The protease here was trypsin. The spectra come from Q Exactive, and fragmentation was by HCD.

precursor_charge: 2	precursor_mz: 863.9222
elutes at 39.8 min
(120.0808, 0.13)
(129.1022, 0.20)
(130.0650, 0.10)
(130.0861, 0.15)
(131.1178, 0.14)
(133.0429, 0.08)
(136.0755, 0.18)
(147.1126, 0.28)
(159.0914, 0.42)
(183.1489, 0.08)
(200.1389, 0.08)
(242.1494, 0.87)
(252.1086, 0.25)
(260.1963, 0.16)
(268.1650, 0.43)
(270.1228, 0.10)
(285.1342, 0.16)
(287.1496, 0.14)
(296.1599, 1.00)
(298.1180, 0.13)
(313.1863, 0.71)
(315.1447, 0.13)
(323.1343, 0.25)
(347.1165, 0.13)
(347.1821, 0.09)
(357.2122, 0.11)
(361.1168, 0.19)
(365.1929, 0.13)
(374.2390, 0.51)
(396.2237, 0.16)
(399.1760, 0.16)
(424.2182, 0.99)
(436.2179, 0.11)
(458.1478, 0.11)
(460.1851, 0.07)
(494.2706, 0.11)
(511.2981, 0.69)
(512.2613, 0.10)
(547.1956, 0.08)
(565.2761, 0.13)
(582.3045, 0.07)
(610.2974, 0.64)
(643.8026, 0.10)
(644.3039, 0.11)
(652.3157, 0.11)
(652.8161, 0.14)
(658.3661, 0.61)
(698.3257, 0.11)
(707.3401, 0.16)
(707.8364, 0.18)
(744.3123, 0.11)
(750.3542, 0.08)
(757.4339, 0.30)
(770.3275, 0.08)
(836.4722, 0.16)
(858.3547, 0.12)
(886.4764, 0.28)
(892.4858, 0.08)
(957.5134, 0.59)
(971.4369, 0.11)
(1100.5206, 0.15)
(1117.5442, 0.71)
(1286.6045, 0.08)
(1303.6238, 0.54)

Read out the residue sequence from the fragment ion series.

Converting the precursor at m/z 863.9222 (2+) to neutral mass gives 1725.830 Da.

Reading from the C-terminal end, the y series starts at water plus a proton (19.018):
y1 147.1126: +128.0948 = K
y2 260.1963: +113.0837 = L/I
y3 374.2390: +114.0427 = N
y4 511.2981: +137.0591 = H
y5 658.3661: +147.0680 = F
y6 757.4339: +99.0678 = V
y7 886.4764: +129.0425 = E
y8 957.5134: +71.0370 = A
y9 1117.5442: +160.0308 = C(+57.02)
y10 1303.6238: +186.0796 = W
Subtract the last y ion from the whole peptide (MH+): 423.21 = an unread stretch

b ladder, read from the N-terminal end, beginning with a proton (1.007):
b? 296.1599: +295.1526 = an unread stretch
b? 424.2182: +128.0583 = Q
b? 610.2974: +186.0792 = W
b? 770.3275: +160.0301 = C(+57.02)

Sequence with mass gaps: (295.1526 Da)QWC[Carbamidomethyl]AEVFHNLK. Each L may be isoleucine.

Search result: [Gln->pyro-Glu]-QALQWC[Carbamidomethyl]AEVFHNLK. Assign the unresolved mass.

Gap 295.1526 -> [Gln->pyro-Glu]-QAL (295.153)
Peptide mass: 1725.830 Da (calculated).

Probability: 0.99
Annotation:
y1+	147.1126
y2+	260.1963
y3+	374.2390
y4+	511.2981
y5+	658.3661
y6+	757.4339
y7+	886.4764
y8+	957.5134
y9+	1117.5442
y10+	1303.6238
y10++	652.3157
b3+	296.1599
b4+	424.2182
b5+	610.2974
b6+	770.3275
y1-H2O+	129.1022
y1-NH3+	130.0861
y3-NH3+	357.2122
y4-NH3+	494.2706
y9-NH3+	1100.5206
y10-NH3+	1286.6045
y10-NH3++	643.8026
y11-H2O++	707.3401
y11-NH3++	707.8364
a3+	268.1650
a4+	396.2237
a5+	582.3045
internal LQ	242.1494
internal HN	252.1086
internal FH	285.1342
internal QW-CO	287.1496
internal ALQ	313.1863
internal QW	315.1447
internal WC[Carbamidomethyl]	347.1165
internal C[Carbamidomethyl]AE	361.1168
internal HNL	365.1929
internal FHN	399.1760
internal C[Carbamidomethyl]AEV	460.1851
internal FHNL	512.2613
internal WC[Carbamidomethyl]AE	547.1956
immonium F	120.0808
immonium C(cam)	133.0429
immonium W	159.0914
y10-NH3++ isotope	644.3039
y10++ isotope	652.8161